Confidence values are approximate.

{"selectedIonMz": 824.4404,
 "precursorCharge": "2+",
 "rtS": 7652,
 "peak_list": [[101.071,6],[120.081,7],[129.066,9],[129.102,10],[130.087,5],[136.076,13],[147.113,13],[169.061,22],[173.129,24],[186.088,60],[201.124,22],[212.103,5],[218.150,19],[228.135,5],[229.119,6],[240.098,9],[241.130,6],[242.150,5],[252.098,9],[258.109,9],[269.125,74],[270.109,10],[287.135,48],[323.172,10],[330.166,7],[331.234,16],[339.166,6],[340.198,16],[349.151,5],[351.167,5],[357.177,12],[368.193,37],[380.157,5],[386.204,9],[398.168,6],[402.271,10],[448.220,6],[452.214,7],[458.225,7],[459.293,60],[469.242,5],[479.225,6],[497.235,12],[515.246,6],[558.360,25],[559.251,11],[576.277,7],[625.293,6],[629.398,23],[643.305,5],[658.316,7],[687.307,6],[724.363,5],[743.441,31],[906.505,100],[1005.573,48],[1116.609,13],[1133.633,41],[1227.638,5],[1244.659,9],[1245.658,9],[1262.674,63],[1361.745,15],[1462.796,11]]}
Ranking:
1. GQTVQ(deam)QVYNAVGALAK 99%
Molecular formula: C72H118N20O24; Theoretical neutral mass: 1646.8628 Da; Matched intensity: 85%; Bonds covered: 14 of 15
Peak annotations:
- Q immonium, 101.07
- internal GA, 129.07
- y1-H2O, 129.10
- y1-NH3, 130.09
- Y immonium, 136.08
- y1, 147.11
- b2-NH3, 169.06
- b2, 186.09
- y2-NH3, 201.12
- y2, 218.15
- internal QV, 228.14
- internal VQ(deam), 229.12
- internal GAL, 242.15
- internal Q(deam)Q, 258.11
- b3-H2O, 269.13
- b3-NH3, 270.11
- b3, 287.14
- internal TVQ(deam), 330.17
- y3, 331.23
- internal YNA, 349.15
- internal VQ(deam)Q, 357.18
- b4-H2O, 368.19
- b4, 386.20
- y4, 402.27
- internal VYNA, 448.22
- internal QTVQ(deam), 458.23
- y5, 459.29
- b5-H2O, 497.24
- b5, 515.25
- y6, 558.36
- b6-H2O, 625.29
- y7, 629.40
- b6, 643.31
- b7-H2O, 724.36
- y8, 743.44
- y9, 906.51
- y10, 1005.57
- y11-NH3, 1116.61
- y11, 1133.63
- y12-NH3, 1245.66
- y12, 1262.67
- y13, 1361.75
- y14, 1462.80

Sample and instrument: Sample organism: Homo sapiens. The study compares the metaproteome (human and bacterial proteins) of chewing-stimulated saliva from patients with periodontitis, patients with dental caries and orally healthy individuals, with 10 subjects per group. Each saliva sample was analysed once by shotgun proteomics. Experimental condition: material: stimulated saliva; extract: LysC and trypsin digest; method: nano-LC C18 reversed phase, Q Exactive HF, top12 DDA HCD. Protein digestion was performed with trypsin. Precursor fragmentation: HCD.